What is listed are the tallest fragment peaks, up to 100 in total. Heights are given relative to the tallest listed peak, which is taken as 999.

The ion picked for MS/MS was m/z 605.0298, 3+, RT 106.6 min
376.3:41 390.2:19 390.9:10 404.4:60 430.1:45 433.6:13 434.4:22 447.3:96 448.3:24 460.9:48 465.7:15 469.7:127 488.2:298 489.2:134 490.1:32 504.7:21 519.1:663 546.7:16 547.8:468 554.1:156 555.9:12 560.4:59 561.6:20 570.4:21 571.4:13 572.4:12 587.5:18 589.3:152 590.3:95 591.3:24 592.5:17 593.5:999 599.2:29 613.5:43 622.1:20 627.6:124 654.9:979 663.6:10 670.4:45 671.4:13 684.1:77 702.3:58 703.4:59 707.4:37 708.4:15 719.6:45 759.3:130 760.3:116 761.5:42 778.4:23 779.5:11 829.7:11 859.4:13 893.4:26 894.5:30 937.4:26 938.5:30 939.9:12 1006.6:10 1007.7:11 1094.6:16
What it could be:
* [TMT6plex]-GALQAHLDAFIAK[TMT6plex] (confidence 90%)
Mods: a TMT 6/10/11-plex tag on the N-terminus and a TMT 6/10/11-plex tag on K13
Calculated mass: 1812.0663 Da
Precursor error: +0.7 ppm
Explained intensity: 15%
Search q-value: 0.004
From protein: Bifunctional protein FolD (PAPYR_7243, A0ABQ8UHG2)
Residues: 373-385
Organism: Paratrimastix pyriformis
Precursor neutral mass: 1812.068 Da
Peptide ends: one end was not made by the enzyme
Order not fixed by the main ion series: G1-A5
Marked peaks: b9 2+ (554.1); b10 2+ (627.6); y2 (447.3); b11 2+ (684.1); b6 2+ (404.4); y3 (560.4); b7 2+ (460.9); b5 (670.4); y1 (376.3); y4 (707.4); y6 (893.4); y2 isotope (448.3); y5 (778.4); y3 isotope (561.6); y4 isotope (708.4); b5 isotope (671.4); y5 isotope (779.5)

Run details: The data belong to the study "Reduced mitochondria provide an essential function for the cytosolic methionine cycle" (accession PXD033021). The sample originates from Paratrimastix pyriformis. Recorded for this sample: material: cells; tmt channels: differential centrifugation subcellular fractions (LOPIT). Peptides were produced with trypsin as the protease. How were the spectra acquired? On Orbitrap Fusion, using CID. Fragments were measured at unit resolution, so match them within 0.5 m/z.